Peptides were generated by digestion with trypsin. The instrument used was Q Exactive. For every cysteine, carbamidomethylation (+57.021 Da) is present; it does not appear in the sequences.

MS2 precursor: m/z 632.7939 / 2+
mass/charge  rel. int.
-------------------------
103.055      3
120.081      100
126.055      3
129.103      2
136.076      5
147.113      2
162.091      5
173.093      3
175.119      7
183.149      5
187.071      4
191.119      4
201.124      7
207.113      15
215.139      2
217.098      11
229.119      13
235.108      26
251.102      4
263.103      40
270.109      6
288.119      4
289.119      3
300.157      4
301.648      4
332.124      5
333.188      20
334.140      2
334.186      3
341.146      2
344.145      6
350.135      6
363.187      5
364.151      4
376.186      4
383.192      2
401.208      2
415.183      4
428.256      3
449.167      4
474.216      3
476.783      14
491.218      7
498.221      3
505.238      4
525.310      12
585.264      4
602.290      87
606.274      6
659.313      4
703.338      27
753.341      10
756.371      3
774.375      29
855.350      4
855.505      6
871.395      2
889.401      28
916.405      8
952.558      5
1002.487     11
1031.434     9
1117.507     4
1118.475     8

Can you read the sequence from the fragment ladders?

The neutral mass calculated from the precursor m/z 632.7939 and charge 2+ is 1263.573 Da.

The y series is read from the C-terminus and starts from water plus a proton (19.018):
y1 175.119: +156.101 = R
y3 333.188: +158.069 = maybe A + S, or G + T; order not shown
y5 505.238: +172.050 = maybe D + G; order not shown
y6 602.290: +97.052 = P
y7 703.338: +101.048 = T
y8 774.375: +71.037 = A
y9 889.401: +115.026 = D
y10 1002.487: +113.086 = L/I
y11 1117.507: +115.020 = D
What is left from the last y ion to MH+: 147.07 = F

The b series is read from the N-terminus and starts from a proton (1.007):
b2 263.103: +262.096 = maybe D + F, or M + M; order not shown
b3 376.186: +113.083 = L/I
b4 491.218: +115.032 = D

Together the steps give FDLDATP[gap 172.050][gap 158.069]R, with each open stretch written as its mass. L is written for L/I.

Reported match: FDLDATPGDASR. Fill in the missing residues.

The gap of 172.050 is GD, calculated 172.048.
The gap of 158.069 is AS, calculated 158.069.
Total: 1263.573 Da calculated, 1263.573 Da from the precursor.

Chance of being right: 0.99
Fragment assignments: 175.119 y1, 333.188 y3, 505.238 y5, 602.290 y6, 301.648 y6^2, 703.338 y7, 774.375 y8, 889.401 y9, 1002.487 y10, 1117.507 y11, 263.103 b2, 376.186 b3, 491.218 b4, 585.264 y6-17, 756.371 y8-18, 871.395 y9-18, 235.108 a2, 173.093 internal AT, 187.071 internal DA, 201.124 internal DL-28, 229.119 internal DL, 270.109 internal PGD, 288.119 internal DAT, 300.157 internal LDA, 341.146 internal PGDA, 344.145 internal DLD, 415.183 internal DLDA, 120.081 immonium F
Probably co-isolated: FSDYFDQSEK [z=2] - 147.113 y1, 350.135 b3, 363.187 y3, 606.274 y5, 753.341 y6, 916.405 y7, 1031.434 y8